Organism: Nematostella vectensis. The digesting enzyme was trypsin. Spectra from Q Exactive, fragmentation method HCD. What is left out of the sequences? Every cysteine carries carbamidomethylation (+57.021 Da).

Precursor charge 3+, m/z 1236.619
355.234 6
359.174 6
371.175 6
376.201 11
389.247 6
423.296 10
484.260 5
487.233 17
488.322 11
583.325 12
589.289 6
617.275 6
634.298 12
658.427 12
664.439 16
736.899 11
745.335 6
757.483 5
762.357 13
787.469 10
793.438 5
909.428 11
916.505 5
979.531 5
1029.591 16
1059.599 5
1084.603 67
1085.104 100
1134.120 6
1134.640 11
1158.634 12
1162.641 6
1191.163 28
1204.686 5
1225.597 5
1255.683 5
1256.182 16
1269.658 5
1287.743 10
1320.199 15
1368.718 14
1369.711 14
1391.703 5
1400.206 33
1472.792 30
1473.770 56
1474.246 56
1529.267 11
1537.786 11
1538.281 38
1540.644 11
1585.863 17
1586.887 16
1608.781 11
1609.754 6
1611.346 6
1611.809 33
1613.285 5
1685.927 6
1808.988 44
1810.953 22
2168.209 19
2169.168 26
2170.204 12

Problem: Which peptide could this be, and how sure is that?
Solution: MLNQFQFCEEGGVPLCLVIGEKELEEGIVTLR
P(correct): 0.99

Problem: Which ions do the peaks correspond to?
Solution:
- b3, 359.17
- int. PLC, 371.18
- y3, 389.25
- int. PLCL, 484.26
- b4, 487.23
- y4, 488.32
- int. PLCLV, 583.33
- b5-17, 617.28
- b5, 634.30
- y6, 658.43
- y13(2+), 736.90
- b6-17, 745.34
- b6, 762.36
- y7, 787.47
- y14(2+), 793.44
- b7, 909.43
- y8, 916.51
- y17(2+), 979.53
- y9, 1029.59
- y19(2+), 1084.60
- y19(2+) iso1, 1085.10
- y20(2+), 1134.12
- y10, 1158.63
- y21(2+), 1162.64
- y22(2+), 1191.16
- y23(2+), 1255.68
- y24(2+), 1320.20
- y25-17(2+), 1391.70
- y25(2+), 1400.21
- y13, 1472.79
- y26(2+), 1473.77
- y27-17(2+), 1529.27
- y27(2+), 1537.79
- y27(2+) iso1, 1538.28
- b13, 1540.64
- y14, 1585.86
- y28(2+), 1611.35
- y19, 2168.21

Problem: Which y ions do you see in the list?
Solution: y3, y4, y6, y7, y8, y9, y10, y13, y14, y17, y19, y20, y21, y22, y23, y24, y25, y26, y27 and y28.